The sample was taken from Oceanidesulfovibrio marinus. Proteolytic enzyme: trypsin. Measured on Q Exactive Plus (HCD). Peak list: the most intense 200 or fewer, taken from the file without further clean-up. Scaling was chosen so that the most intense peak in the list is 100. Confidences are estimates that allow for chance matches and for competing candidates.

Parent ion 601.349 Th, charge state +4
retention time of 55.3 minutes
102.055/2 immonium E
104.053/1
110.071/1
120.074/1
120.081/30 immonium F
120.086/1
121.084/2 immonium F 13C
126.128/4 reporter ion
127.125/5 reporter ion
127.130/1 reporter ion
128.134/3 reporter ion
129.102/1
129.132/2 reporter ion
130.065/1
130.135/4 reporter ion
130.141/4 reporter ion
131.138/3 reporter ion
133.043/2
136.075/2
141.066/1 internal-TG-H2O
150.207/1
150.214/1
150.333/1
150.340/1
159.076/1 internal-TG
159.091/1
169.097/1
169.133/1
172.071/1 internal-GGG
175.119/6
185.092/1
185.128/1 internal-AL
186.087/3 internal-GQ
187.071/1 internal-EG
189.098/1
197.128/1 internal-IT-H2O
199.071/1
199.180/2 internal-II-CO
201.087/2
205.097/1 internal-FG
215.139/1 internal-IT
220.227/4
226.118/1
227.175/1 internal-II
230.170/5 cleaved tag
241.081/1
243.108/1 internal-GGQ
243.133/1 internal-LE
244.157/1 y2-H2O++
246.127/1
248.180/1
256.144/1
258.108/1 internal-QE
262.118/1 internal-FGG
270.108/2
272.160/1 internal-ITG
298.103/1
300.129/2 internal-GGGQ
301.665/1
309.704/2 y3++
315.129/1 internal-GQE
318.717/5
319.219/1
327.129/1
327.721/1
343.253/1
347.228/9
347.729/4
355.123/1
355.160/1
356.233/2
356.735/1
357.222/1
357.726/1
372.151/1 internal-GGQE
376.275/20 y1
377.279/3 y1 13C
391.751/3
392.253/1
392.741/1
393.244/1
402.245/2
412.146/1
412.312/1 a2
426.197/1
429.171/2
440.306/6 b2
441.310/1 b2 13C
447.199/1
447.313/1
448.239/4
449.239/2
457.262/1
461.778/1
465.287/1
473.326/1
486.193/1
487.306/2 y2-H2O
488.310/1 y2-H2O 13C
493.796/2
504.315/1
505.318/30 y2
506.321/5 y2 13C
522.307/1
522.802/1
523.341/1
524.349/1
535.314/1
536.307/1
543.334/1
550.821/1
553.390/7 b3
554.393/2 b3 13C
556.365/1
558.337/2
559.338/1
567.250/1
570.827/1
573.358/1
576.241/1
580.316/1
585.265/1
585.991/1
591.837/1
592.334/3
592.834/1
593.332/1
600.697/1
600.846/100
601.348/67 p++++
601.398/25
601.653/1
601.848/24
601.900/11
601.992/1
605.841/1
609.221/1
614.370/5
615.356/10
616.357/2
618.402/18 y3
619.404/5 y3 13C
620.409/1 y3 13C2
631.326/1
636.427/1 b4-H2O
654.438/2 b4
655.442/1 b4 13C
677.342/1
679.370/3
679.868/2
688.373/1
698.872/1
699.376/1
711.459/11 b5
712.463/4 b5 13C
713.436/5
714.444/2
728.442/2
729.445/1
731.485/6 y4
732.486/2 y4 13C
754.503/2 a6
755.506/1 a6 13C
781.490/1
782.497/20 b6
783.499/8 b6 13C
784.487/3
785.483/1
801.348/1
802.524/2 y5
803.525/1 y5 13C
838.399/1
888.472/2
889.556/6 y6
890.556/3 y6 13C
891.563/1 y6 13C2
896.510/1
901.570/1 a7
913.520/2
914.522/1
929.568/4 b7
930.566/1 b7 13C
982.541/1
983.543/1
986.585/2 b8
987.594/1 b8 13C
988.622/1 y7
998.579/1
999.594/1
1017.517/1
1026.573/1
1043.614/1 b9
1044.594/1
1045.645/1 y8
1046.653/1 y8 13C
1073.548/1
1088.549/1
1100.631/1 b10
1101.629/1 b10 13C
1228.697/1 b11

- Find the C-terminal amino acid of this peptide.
  Lysine (K).

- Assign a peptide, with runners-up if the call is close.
  [TMT6plex]-PIITGAFGGGQEGVSALLEK[TMT6plex] (99%)

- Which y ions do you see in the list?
  y1, y2, y3, y4, y5, y6, y7 and y8.

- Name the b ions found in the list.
  b2, b3, b4, b5, b6, b7, b8, b9, b10 and b11.

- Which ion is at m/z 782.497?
  Assignment for m/z 782.497: b6, i.e. the first 6 residues (PIITGA), charge 1+.